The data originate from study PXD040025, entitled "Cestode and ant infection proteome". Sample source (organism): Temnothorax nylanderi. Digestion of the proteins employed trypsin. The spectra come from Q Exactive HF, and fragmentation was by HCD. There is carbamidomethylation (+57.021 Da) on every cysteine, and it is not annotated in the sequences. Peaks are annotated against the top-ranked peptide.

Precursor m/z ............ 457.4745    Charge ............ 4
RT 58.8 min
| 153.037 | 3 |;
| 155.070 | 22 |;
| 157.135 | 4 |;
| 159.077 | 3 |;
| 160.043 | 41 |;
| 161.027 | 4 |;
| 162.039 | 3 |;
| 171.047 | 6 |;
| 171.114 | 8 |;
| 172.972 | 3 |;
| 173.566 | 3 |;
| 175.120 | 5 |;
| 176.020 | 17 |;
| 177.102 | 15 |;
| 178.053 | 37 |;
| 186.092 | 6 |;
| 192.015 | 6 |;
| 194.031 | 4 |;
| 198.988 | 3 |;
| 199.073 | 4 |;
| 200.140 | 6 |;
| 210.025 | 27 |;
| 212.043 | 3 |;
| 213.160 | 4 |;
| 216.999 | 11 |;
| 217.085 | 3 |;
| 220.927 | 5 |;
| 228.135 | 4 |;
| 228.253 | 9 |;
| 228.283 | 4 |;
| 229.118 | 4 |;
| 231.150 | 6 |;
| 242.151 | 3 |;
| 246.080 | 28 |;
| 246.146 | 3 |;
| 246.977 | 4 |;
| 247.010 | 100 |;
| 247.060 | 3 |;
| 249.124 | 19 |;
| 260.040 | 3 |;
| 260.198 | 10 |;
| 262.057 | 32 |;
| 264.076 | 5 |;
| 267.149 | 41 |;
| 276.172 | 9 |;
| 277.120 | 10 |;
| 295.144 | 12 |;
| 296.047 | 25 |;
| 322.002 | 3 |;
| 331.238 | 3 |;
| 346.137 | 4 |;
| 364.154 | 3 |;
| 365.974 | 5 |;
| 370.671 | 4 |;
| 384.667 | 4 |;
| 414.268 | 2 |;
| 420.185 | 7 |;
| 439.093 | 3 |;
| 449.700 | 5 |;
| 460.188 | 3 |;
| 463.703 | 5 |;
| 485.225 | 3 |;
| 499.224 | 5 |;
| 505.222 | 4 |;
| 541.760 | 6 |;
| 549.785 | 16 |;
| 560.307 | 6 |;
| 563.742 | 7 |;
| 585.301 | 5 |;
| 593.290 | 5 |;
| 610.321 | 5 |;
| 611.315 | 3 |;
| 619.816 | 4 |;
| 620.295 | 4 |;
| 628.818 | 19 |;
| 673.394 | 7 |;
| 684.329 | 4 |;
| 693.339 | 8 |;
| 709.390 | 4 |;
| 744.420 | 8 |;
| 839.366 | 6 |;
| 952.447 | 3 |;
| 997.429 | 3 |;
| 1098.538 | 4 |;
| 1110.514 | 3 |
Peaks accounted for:
* 267.15 = a2
* 628.82 = y11++
* 549.79 = y9++
* 295.14 = b2
* 260.20 = y2
* 693.34 = y12++
* 585.30 = y10++
* 620.30 = y11-NH3++
* 684.33 = y12-H2O++
* 619.82 = y11-H2O++
* 331.24 = y3
Hits:
* FFFESASEEREHAIK: confident, 99%
Calculated mass: 1825.8635 Da | Matched intensity: 16% | Measured neutral mass: 1825.869 Da | Order taken from the database: S7-H12, I14-K15